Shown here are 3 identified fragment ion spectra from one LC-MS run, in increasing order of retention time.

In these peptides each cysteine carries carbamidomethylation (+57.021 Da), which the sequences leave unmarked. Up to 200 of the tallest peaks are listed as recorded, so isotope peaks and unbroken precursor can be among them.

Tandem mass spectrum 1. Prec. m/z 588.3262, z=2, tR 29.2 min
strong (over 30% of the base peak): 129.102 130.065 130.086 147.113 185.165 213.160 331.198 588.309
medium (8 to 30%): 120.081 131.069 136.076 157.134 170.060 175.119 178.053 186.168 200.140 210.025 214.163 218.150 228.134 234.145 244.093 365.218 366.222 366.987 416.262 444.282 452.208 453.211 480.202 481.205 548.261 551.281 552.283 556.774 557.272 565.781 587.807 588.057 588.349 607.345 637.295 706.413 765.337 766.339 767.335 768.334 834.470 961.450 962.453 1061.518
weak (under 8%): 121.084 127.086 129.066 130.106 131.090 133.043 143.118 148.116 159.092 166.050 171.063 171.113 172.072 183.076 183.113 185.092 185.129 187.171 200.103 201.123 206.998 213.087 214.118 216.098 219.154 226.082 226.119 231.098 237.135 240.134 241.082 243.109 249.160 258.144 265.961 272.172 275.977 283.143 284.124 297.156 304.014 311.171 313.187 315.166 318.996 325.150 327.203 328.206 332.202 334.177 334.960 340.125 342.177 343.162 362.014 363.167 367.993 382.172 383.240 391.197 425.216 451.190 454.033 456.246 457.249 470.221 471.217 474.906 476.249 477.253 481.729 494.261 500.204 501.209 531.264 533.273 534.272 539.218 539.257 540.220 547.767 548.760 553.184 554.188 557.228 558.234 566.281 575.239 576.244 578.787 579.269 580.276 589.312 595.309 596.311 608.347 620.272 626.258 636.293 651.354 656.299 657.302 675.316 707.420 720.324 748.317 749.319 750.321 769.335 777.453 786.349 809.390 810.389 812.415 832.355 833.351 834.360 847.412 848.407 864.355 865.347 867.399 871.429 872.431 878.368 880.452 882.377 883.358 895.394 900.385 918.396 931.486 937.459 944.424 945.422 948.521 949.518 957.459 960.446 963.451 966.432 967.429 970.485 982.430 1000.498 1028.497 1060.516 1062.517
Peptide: GGLNGAVYLPSK (prob. 99%)
Interpreted peaks: 129.102 -> y1-H2O, 130.086 -> y1-NH3, 130.106 -> y1-H2O iso1, 131.090 -> y1-NH3 iso1, 136.076 -> immonium Y, 147.113 -> y1, 148.116 -> y1 iso1, 200.140 -> a3, 228.134 -> b3, 234.145 -> y2, 243.109 -> internal NGA, 313.187 -> y3-H2O, 325.150 -> b4-NH3, 331.198 -> y3, 332.202 -> y3 iso1, 334.177 -> internal AVY, 342.177 -> b4, 382.172 -> b5-NH3, 391.197 -> internal GAVY, 444.282 -> y4, 453.211 -> b6-NH3, 607.345 -> y5, 608.347 -> y5 iso1, 706.413 -> y6, 707.420 -> y6 iso1, 777.453 -> y7, 834.470 -> y8, 931.486 -> y9-NH3, 948.521 -> y9, 949.518 -> y9 iso1

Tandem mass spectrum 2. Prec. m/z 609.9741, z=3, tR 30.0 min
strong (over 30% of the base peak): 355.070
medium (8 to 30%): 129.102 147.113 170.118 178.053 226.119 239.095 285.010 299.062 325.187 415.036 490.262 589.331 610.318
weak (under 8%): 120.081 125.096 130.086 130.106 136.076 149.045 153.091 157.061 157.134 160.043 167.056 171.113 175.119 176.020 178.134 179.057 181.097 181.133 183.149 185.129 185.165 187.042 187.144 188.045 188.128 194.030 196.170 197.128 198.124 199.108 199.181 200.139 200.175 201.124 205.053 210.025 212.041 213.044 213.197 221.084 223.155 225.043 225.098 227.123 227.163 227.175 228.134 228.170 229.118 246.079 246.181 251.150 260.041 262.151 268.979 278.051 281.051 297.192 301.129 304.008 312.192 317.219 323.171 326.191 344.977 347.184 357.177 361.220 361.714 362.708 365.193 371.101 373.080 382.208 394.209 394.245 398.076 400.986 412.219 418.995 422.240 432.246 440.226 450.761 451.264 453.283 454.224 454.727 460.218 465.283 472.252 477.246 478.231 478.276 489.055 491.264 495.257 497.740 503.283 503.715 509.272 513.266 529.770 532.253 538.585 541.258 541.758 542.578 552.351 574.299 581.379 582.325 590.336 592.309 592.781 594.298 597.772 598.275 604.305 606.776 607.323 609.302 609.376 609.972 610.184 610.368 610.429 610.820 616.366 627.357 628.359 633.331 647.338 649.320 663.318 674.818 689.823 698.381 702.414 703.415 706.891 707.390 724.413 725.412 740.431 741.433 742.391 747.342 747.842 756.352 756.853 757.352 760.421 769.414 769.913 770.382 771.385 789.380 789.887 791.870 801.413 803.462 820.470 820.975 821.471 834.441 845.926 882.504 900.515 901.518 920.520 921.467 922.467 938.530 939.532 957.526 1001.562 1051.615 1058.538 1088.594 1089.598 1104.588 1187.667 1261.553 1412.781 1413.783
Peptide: HLNLEYHSSMIADAVK (prob. 90%)
Interpreted peaks: 129.102 -> y1-H2O, 130.086 -> y1-NH3, 130.106 -> y1-H2O iso1, 136.076 -> immonium Y, 147.113 -> y1, 223.155 -> a2, 228.170 -> y2-H2O, 246.181 -> y2, 251.150 -> b2, 317.219 -> y3, 347.184 -> b3-H2O, 365.193 -> b3, 432.246 -> y4, 454.224 -> b7^2+, 454.727 -> b7^2+ iso1, 478.276 -> b4, 497.740 -> b8^2+, 503.283 -> y5, 529.770 -> y10^2+, 532.253 -> b9-H2O^2+, 541.258 -> b9^2+, 541.758 -> b9^2+ iso1, 597.772 -> b10-H2O^2+, 598.275 -> b10-H2O^2+ iso1, 604.305 -> parent-NH3^3+, 606.776 -> b10^2+, 607.323 -> b5, 609.972 -> parent^3+, 616.366 -> y6, 663.318 -> b11^2+, 689.823 -> b12-H2O^2+, 742.391 -> a6, 747.342 -> b13-H2O^2+, 747.842 -> b13-H2O^2+ iso1, 756.352 -> b13^2+, 756.853 -> b13^2+ iso1, 757.352 -> b13^2+ iso2, 770.382 -> b6, 771.385 -> b6 iso1, 789.380 -> y14^2+, 789.887 -> y14^2+ iso1, 791.870 -> b14^2+, 834.441 -> y8, 845.926 -> y15^2+, 921.467 -> y9, 922.467 -> y9 iso1, 1058.538 -> y10

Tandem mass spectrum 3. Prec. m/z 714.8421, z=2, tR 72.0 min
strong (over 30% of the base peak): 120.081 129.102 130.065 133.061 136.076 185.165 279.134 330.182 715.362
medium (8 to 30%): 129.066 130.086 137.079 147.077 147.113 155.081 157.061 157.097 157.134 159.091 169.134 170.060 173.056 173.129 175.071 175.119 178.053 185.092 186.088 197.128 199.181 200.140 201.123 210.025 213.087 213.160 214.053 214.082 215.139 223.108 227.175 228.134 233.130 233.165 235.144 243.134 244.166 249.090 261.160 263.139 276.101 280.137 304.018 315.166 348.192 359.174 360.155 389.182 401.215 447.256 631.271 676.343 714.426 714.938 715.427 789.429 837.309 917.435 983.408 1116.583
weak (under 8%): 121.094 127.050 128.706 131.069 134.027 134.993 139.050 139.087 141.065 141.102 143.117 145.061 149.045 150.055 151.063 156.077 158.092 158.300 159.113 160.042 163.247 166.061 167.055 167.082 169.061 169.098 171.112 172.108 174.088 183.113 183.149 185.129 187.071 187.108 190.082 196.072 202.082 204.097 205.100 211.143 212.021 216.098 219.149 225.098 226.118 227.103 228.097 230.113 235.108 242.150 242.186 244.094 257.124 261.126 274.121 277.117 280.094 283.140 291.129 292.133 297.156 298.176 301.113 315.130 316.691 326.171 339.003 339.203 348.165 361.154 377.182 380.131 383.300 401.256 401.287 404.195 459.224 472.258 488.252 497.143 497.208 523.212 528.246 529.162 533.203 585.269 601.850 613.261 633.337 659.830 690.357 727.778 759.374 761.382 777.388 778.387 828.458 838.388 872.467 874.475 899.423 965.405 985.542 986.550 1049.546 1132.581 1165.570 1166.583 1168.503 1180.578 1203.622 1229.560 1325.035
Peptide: TM[+15.9949]MLM[+15.9949]LCDLLR (prob. 90%)
Interpreted peaks: 158.092 -> y1-NH3, 175.119 -> y1, 185.092 -> b2-CH4SO, 249.090 -> b2, 380.131 -> b3, 401.287 -> y3, 676.343 -> y5, 789.429 -> y6, 872.467 -> y7-CH4SO, 1049.546 -> y8, 1116.583 -> y9-CH4SO, 1180.578 -> y9

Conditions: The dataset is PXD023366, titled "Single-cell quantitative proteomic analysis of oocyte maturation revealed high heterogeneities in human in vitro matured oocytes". Derived from Homo sapiens. Proteins were subjected to digestion with trypsin. Spectra from Q Exactive HF, fragmentation method HCD.